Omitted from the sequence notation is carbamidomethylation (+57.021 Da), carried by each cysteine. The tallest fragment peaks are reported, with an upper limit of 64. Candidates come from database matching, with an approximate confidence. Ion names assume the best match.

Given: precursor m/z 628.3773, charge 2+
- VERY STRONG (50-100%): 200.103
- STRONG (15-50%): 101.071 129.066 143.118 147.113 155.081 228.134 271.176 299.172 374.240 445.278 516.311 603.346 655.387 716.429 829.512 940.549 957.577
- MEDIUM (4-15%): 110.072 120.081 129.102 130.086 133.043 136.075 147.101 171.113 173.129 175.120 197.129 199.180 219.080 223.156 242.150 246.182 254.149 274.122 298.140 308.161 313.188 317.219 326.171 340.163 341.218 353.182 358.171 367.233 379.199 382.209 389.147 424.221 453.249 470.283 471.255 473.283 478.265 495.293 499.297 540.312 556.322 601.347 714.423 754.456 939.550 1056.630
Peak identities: 147.113 y1 +K; 246.182 y2 +V; 317.219 y3 +A; 374.240 y4 +G; 445.278 y5 +A; 516.311 y6 +A; 603.346 y7 +S; 716.429 y8 +L; 829.512 y9 +L; 957.577 y10 +Q; 129.066 b2 +GA; 200.103 b3 +A; 299.172 b4 +V; 540.312 b6 +QL; 129.102 y1-H2O; 130.086 y1-NH3; 940.549 y10-NH3; 470.283 y10-H2O 2+; 101.071 a2; 271.176 a4; 143.118 internal AV-CO; 171.113 internal AV; 228.134 internal VQ; 242.150 internal QL; 341.218 internal VQL
Candidate: GAAVQLLSAAGAVK
How sure: highly likely
Alternative assignments: none
Modifications: none
Molecular formula: C55H98N16O17
Matched intensity: 64%
Backbone bonds with an ion: 12 of 13
Neutral mass: 1254.740 Da

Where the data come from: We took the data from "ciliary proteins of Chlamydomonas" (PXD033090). This one is from Chlamydomonas reinhardtii. Experimental condition: strain: 21gr (CC-1690, mt+); genotype: wild type; material: cilia. Proteins were proteolysed with trypsin. Instrument used: Q Exactive HF. Fragmentation used: HCD.